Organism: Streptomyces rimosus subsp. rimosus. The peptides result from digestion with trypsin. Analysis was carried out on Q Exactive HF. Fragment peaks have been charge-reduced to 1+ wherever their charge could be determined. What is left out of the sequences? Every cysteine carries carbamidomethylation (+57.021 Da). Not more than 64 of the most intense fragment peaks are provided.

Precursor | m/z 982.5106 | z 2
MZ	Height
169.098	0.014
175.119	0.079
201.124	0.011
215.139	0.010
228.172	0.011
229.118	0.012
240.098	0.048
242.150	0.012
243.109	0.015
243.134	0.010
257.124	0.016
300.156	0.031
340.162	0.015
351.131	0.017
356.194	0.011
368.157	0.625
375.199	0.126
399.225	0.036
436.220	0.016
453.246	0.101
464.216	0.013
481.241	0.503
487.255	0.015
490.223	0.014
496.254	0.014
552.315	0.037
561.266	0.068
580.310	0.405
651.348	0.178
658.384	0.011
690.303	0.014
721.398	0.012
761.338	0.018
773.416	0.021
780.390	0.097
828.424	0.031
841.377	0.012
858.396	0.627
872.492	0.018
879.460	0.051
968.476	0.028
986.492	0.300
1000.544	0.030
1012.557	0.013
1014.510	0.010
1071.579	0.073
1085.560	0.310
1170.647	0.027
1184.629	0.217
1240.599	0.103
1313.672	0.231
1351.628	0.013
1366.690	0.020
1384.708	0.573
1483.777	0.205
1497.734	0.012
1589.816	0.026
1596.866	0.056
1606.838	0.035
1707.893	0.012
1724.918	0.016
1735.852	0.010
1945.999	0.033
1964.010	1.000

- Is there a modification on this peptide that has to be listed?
  Yes, specifically cyclisation to pyroglutamate on the N-terminus.

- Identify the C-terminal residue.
  Arginine, symbol R.

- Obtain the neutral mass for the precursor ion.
  Neutral mass: 1963.007 Da; formula: (m/z − 1.00728) × 2.

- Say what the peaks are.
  {"175.12": "y1 +R", "375.20": "y3 +AE", "490.22": "y4 +D", "561.27": "y5 +A", "690.30": "y6 +E", "761.34": "y7 +A", "858.40": "y8 +P", "986.49": "y9 +K", "1085.56": "y10 +V", "1184.63": "y11 +V", "1313.67": "y12 +E", "1384.71": "y13 +A", "1483.78": "y14 +V", "1596.87": "y15 +L", "1724.92": "y16 +Q", "240.10": "b2 +[Gln->pyro-Glu]-QQ", "368.16": "b3 +Q", "481.24": "b4 +L", "580.31": "b5 +V", "651.35": "b6 +A", "780.39": "b7 +E", "879.46": "b8 +V", "1589.82": "b15", "841.38": "y8-17", "968.48": "y9-18", "1366.69": "y13-18", "1707.89": "y16-17", "351.13": "b3-17", "464.22": "b4-17", "340.16": "a3", "453.25": "a4", "552.32": "a5", "1964.01": "precursor", "169.10": "int. PA", "201.12": "int. EV-28", "228.17": "int. VK", "229.12": "int. EV", "242.15": "int. QL", "257.12": "int. QQ", "300.16": "int. VAE", "399.23": "int. VAEV"}

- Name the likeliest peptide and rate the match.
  {"[Gln->pyro-Glu]-QQQLVAEVVKPAEADAER": "99%"}

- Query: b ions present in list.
  b2, b3, b4, b5, b6, b7, b8 and b15.